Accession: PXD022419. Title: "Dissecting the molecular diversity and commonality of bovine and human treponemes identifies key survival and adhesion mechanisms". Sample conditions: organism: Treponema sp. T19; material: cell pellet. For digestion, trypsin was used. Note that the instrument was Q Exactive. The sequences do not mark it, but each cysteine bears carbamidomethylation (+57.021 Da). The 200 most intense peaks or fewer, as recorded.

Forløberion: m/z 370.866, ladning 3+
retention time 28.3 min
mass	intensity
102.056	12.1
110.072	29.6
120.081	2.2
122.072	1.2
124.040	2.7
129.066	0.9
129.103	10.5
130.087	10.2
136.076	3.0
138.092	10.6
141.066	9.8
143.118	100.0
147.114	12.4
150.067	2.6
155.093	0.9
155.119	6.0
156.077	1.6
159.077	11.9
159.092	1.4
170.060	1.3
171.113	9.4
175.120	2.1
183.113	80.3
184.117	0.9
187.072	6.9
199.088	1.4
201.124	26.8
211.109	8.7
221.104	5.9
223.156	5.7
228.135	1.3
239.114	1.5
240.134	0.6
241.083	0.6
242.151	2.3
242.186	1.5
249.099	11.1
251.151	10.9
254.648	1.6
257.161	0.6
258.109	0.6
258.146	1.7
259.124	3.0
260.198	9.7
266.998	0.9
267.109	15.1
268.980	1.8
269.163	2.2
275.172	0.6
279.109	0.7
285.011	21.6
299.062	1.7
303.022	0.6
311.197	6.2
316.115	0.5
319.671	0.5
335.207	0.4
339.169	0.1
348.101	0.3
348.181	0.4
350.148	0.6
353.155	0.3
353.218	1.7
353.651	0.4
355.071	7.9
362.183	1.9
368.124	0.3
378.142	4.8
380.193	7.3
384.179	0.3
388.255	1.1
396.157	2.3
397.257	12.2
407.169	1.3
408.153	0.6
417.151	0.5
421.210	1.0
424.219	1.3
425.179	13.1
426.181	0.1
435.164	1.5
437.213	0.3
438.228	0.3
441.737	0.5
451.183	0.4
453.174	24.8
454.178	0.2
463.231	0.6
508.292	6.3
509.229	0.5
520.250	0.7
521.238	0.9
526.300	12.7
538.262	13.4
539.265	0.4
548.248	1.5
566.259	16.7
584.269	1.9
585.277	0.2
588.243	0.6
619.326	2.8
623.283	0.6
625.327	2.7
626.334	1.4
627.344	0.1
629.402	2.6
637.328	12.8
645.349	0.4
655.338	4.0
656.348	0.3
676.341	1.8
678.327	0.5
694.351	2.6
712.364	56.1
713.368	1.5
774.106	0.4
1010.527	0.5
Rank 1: EVGIGEEHLK [99%]
Modifications: none
Share of listed intensity explained: 38%
Bond coverage: 7 of 9
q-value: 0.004
From protein: Alcohol dehydrogenase iron-type/glycerol dehydrogenase GldA domain-containing protein (HMPREF9195_02382, A0AA87TDX6)
Assigned peaks: 712.36 y6+ | 110.07 imm. H | 201.12 a2+ | 453.17 GEEH internal | 637.33 y5-H2O+ | 526.30 y4+ | 147.11 y1+ | 397.26 y3+ | 102.06 a1+ | 129.10 y1-H2O+ | 130.09 y1-NH3+ | 260.20 y2+ | 211.11 b2-H2O+ | 380.19 EHL internal | 508.29 y4-H2O+ | 655.34 y5+ | 694.35 y6-H2O+ | 362.18 EHL-H2O internal | 258.15 a3+ | 254.65 y4-H2O++ | 242.19 y2-H2O+ | 713.37 y6+ iso1 | 228.14 GIG internal | 441.74 y8++ | 316.12 GEE internal | 454.18 GEEH internal iso1